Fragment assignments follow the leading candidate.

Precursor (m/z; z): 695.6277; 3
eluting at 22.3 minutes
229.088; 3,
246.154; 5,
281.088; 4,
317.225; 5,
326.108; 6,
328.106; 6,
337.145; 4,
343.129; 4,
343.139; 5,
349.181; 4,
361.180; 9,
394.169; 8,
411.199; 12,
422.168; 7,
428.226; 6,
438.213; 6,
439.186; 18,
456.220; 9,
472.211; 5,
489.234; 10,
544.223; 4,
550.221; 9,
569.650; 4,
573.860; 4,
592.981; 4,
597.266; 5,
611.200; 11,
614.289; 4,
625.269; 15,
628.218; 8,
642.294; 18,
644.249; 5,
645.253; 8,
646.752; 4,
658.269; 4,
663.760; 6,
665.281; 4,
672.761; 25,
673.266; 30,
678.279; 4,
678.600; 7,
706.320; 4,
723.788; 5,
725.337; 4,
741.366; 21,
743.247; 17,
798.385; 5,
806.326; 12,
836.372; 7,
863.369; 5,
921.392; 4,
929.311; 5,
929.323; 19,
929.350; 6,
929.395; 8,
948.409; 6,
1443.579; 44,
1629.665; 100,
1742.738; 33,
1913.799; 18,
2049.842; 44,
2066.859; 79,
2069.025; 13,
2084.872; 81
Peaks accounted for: 246.154 is y2 +AR; 361.180 is y3 +D; 489.234 is y4 +Q; 628.218 is y5 +D[Cation:Al]; 743.247 is y6 +D; 929.323 is y7 +W; 550.221 is y9^2 +GI; 644.249 is y11^2 +GM; 672.761 is y12^2 +G; 1443.579 is y13 +V; 1629.665 is y14 +W; 1742.738 is y15 +I; 1913.799 is y17 +GN; 229.088 is b3 +GNG; 343.139 is b4 +N; 456.220 is b5 +I; 642.294 is b6 +W; 741.366 is b7 +V; 798.385 is b8 +G; 472.211 is y4-NH3; 611.200 is y5-NH3; 663.760 is y12-H2O^2; 806.326 is y14-H2O^2; 863.369 is y15-NH3^2; 948.409 is y17-H2O^2; 326.108 is b4-NH3; 438.213 is b5-H2O; 439.186 is b5-NH3; 625.269 is b6-NH3; 2084.872 is parent; 673.266 is y12^2 13C
Sequence: GNGNIWVGGMGIWDDQDAR plus an aluminium ion in place of three protons (+23.958 Da), site not determined
Probability: 90%
Protein: Outer membrane autotransporter barrel domain protein (Amuc_0687, B2UPY9)
Location: 770-788
Species: Akkermansia muciniphila

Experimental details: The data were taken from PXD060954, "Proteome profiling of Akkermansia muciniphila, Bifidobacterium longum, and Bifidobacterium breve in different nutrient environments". Taxon: Akkermansia muciniphila ATCC BAA-835. Sample details: strain: ATCC BAA-835; treatment: monoculture; medium: BHI base medium; material: cell pellet; time: 24 h. Digestion enzyme: trypsin. Instrument of acquisition: timsTOF Pro.